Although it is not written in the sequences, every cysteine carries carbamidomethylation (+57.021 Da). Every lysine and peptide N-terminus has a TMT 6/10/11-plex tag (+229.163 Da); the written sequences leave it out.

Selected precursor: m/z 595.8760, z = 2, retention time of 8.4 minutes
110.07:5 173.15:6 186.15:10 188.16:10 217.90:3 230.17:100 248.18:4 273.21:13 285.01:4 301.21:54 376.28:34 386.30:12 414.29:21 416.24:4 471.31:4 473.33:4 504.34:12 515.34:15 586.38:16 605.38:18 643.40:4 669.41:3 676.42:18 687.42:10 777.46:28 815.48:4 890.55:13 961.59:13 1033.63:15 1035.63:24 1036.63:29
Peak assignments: cleaved tag 230.17; a1 273.21; b1 301.21; y1 376.28; y2 504.34; b4 586.38; y3 605.38; b5-H2O 669.41; b5 687.42; b6 815.48; y6 890.55
Peptide: AVSVTQK, probable, 95%
Formula: C47[13C]8H97N11[15N]2O15
Monoisotopic mass: 1189.7436 Da
Intensity explained: 54%
Bond coverage: 4 of 6
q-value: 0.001
Organism: Danio rerio
Residues whose order the peaks leave open: V2-V4

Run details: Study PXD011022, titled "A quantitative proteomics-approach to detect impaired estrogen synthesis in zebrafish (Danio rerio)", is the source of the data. This one is from Danio rerio. Experimental condition: material: liver; time: 21 days exposure. The proteins were cleaved with trypsin. The experiment used Q Exactive as its mass spectrometer.